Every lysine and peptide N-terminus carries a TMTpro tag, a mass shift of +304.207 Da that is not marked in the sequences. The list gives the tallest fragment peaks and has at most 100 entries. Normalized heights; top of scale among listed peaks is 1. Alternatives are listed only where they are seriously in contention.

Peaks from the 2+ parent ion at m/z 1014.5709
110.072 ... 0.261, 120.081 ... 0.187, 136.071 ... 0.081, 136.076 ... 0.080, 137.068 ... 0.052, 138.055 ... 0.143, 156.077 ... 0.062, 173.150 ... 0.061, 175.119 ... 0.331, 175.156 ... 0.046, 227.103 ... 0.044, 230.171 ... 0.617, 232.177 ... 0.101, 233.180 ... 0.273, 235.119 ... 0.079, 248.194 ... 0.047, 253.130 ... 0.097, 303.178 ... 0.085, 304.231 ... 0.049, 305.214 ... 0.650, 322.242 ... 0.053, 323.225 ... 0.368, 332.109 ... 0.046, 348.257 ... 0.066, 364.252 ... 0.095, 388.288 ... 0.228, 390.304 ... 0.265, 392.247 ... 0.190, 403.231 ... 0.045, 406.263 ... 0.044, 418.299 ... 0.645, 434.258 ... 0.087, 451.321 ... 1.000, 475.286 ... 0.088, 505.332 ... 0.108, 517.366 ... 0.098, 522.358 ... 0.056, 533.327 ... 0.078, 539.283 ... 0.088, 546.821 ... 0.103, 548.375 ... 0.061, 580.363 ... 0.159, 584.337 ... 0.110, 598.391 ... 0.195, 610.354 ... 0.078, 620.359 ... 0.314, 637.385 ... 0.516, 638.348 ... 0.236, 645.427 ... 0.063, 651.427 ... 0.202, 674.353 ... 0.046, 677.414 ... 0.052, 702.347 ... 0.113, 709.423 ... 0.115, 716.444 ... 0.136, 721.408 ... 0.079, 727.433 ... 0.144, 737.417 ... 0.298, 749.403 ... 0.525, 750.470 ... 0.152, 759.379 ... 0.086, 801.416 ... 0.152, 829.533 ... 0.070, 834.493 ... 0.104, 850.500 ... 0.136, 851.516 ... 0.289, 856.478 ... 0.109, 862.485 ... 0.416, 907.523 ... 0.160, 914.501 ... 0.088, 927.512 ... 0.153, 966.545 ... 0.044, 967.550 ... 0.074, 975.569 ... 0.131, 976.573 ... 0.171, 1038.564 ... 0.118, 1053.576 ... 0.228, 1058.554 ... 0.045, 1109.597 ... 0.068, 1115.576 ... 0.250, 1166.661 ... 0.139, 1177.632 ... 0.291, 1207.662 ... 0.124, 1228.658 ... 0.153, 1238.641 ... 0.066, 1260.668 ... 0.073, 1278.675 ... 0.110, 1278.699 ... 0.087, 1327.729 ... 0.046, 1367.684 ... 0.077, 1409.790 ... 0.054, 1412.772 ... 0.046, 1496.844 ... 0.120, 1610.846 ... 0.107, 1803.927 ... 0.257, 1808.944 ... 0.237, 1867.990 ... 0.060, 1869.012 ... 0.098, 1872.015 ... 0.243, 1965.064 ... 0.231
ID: ISDEILSDTIGEK
Posterior probability: 99%
Modified residues: only the fixed ones | Elemental formula: C76[13C]14H152N16[15N]4O31 | Monoisotopic mass: 2027.1283 Da | Taxon: Homo sapiens | Observed mass: 2027.127 Da | Stretches of unproven order: none
Peak assignments: whole tag = 305.214, internal SDE = 332.109, a1 = 390.304, b1 = 418.299, y1 = 451.321, b2 = 505.332, y2 = 580.363, b3 = 620.359, y3 = 637.385, a4 = 721.408, b4 = 749.403, y4 = 750.470, y5-NH3 = 834.493, y5 = 851.516, b5 = 862.485, y6 = 966.545, b6 = 975.569, y7 = 1053.576, y8 = 1166.661, b8 = 1177.632, b9-H2O = 1260.668, b9 = 1278.675, y12 = 1610.846

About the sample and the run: Sample: Homo sapiens. The peptides come from proteins digested with trypsin. Source instrument: Q Exactive HF-X. The software merged each recognised isotope cluster into one peak at charge 1.